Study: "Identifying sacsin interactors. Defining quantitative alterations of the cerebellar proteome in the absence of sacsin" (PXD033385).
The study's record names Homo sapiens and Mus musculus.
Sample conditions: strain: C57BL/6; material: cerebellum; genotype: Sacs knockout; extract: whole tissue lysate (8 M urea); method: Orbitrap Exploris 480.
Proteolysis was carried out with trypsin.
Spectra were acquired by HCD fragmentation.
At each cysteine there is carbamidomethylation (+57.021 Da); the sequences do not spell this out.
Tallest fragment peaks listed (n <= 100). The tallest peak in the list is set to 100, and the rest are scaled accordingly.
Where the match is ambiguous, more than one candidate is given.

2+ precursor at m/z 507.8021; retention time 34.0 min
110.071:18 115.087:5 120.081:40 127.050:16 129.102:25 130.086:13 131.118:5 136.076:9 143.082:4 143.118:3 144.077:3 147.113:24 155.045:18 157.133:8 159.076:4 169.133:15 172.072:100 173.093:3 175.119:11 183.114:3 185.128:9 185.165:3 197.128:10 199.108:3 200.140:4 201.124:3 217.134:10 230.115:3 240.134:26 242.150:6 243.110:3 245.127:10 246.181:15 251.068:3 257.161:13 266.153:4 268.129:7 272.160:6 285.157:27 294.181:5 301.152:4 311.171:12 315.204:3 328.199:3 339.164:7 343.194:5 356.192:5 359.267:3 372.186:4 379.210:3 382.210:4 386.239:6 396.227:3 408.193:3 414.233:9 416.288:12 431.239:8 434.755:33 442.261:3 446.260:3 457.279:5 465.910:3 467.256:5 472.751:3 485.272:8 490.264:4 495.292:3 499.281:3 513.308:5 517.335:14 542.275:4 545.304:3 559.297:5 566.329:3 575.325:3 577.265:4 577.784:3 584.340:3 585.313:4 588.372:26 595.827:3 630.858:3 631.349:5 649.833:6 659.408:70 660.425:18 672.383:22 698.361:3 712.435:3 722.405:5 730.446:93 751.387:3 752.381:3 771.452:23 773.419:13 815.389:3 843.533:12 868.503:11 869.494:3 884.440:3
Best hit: GNIAAATGLVK 0.99
Chemical formula: C44H79N13O14
Monoisotopic mass: 1013.5869 Da
Error: +2.7 ppm
Explained intensity: 52%
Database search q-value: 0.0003
Neutral mass: 1013.590 Da
Peptide ends: one end was not made by the enzyme
Order not shown by the fragments: G1-N2
What each peak is:
AA-CO internal 115.087
y1-H2O 129.102
y1-NH3 130.086
AA internal 143.082
a2 144.077
y1 147.113
b2-NH3 155.045
IA-CO internal 157.133
TG internal 159.076
b2 172.072
AT internal 173.093
IA internal 185.128
ATG internal 230.115
y2 246.181
a3 257.161
b3-NH3 268.129
TGL internal 272.160
b3 285.157
AATG internal 301.152
a4 328.199
b4-NH3 339.164
b4 356.192
y3 359.267
y4 416.288
y5 517.335
y6 588.372
y7 659.408
y8-H2O 712.435
y8 730.446
y9 843.533